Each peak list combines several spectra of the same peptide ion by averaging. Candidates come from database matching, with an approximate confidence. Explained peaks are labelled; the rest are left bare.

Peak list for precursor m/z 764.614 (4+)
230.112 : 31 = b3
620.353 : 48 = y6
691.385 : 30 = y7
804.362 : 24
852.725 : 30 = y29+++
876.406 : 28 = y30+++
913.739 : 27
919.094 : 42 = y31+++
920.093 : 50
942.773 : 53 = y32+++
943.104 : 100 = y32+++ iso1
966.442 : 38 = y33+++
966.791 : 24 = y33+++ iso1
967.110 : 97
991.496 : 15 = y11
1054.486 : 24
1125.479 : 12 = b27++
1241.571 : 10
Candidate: SAAAQAAALGHGSSSHHHSAGGGGGGADASATTLK - highly likely
Chemical formula: C123H195N45O47
Bond coverage: 9 of 34
Order not shown by the fragments: S1-A2, A7-G24, G25-A27, S30-K35

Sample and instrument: The sample derives from Zea mays. MS/MS fragmentation: CID.